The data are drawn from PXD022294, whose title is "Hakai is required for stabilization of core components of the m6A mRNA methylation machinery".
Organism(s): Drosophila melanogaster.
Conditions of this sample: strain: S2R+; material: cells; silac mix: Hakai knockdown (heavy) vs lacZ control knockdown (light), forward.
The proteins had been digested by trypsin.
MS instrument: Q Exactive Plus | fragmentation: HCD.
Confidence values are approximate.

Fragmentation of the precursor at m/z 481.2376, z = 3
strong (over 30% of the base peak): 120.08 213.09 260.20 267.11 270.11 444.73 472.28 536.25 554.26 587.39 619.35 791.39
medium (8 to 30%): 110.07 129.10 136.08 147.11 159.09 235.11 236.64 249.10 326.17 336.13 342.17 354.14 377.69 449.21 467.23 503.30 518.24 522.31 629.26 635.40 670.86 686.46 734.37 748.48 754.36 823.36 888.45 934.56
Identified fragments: 147.11 y_1 | 260.20 y_2 | 472.28 y_4 | 236.64 y_4 2+ | 619.35 y_5 | 734.37 y_6 | 791.39 y_7 | 888.45 y_8 | 444.73 y_8 2+ | 267.11 b_2 | 354.14 b_3 | 467.23 b_4 | 554.26 b_5 | 823.36 b_8 | 129.10 y_1-H2O | 249.10 b_2-H2O | 336.13 b_3-H2O | 449.21 b_4-H2O | 536.25 b_5-H2O | 213.09 internal-PD | 270.11 internal-PGD | 326.17 internal-PDI | 629.26 internal-PGDFPD | 110.07 H immonium | 120.08 F immonium
Proposed peptide: EHSISPGDFPDIK - confident, 99%
PTMs: none
Formula: C64H96N16O22
Precursor mass error: +1.7 ppm
Explained intensity: 77%
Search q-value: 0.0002
Taxon: Drosophila melanogaster